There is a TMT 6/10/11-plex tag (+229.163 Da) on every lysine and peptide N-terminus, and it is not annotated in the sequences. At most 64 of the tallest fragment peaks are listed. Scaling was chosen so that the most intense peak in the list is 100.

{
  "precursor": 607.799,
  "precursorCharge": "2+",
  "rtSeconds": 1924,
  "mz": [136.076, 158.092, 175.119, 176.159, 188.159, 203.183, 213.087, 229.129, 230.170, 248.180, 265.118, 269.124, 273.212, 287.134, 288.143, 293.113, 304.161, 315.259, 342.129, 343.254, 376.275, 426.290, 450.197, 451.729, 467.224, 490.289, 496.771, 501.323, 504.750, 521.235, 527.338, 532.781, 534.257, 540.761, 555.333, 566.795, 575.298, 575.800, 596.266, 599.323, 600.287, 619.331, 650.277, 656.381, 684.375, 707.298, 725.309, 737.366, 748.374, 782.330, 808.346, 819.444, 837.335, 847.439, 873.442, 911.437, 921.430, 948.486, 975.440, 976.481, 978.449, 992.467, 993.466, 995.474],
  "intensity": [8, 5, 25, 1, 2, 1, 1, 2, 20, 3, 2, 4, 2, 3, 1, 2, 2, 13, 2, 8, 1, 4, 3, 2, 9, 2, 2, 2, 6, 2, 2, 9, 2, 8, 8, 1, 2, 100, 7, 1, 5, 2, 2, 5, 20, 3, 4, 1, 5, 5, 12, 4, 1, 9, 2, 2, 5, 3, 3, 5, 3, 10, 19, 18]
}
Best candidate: LM[Oxidation]EEYER
Probability: 99%
Mods: oxidation on M2; Intensity explained: 65%; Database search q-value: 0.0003; Observed mass: 1213.583 Da; Order not fixed by the main ion series: none
Identified fragments: immonium Y (136.076), y1-NH3 (158.092), y1 (175.119), tag ion (230.170), y2-NH3 (287.134), y2 (304.161), a1 (315.259), b1 (343.254), b2-CH4SO (426.290), y3-NH3 (450.197), y3 (467.224), b2 (490.289), b3-CH4SO (555.333), prec-CH4SO²⁺ (575.800), y4 (596.266), b3 (619.331), b4-CH4SO (684.375), y5-H2O (707.298), y5 (725.309), b4 (748.374), y6-CH4SO (808.346), b5-CH4SO (847.439), b5 (911.437), b6-CH4SO (976.481)

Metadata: Sample from Drosophila melanogaster. Conditions of this sample: run type: fraction series; strain: w1118; material: thorax (skeletal muscle), male; mixed conditions: age 1 week and 8 weeks; fraction: 4. Proteins were digested with trypsin. The mass spectrometer used was Orbitrap Fusion, with HCD as the fragmentation method.